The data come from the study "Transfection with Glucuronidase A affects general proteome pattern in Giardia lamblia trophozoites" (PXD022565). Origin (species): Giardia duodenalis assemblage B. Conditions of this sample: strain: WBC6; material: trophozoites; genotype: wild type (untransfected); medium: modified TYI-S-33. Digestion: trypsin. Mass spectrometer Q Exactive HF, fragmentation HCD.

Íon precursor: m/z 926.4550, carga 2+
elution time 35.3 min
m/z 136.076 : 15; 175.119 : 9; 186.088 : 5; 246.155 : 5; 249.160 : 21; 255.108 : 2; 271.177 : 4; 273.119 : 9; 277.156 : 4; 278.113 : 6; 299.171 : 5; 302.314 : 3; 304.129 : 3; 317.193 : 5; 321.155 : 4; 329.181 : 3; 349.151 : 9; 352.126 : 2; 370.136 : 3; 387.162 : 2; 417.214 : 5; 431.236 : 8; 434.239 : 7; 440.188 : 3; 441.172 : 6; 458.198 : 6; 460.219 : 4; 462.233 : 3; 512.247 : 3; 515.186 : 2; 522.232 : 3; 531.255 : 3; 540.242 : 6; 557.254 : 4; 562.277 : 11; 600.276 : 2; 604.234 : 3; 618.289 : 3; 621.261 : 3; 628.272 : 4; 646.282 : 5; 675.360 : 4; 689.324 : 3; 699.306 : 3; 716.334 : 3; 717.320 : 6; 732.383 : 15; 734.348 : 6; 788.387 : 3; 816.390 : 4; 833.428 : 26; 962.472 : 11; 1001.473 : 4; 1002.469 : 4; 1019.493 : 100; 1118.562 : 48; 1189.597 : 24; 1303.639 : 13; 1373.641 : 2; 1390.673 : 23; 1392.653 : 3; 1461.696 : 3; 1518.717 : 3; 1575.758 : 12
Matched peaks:
y1 175.119
y2 246.155
y3 317.193
y4 431.236
y5 562.277
y6 675.360
y7 732.383
y9 962.472
y11 1118.562
y12 1189.597
y13 1303.639
y14 1390.673
y15 1461.696
y16 1518.717
y17 1575.758
y17++ 788.387
b2 277.156
b5 462.233
b8 734.348
y14-NH3 1373.641
b6-H2O 531.255
b7-NH3 646.282
b8-H2O 716.334
b8-NH3 717.320
b9-NH3 816.390
b11-H2O 1001.473
a2 249.160
a5 434.239
int(NA) 186.088
int(ASN-H2O) 255.108
int(ASN) 273.119
int(YGG) 278.113
int(YGGA) 349.151
Imm-Y 136.076
b11-H2O 13C 1002.469
Top candidate: LYGGASNAVGETGLMNAAR
Confidence: 99%
Could also be: none close
PTMs: none
Bonds covered: 15 of 18
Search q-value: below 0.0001
Source protein: Protein 21.1 (QR46_0672, A0A132NZ59)
Residues: 40-58
Taxon: Giardia duodenalis
Precursor neutral mass: 1850.895 Da
Order not fixed by the main ion series: L1-Y2, V9-G10, E11-T12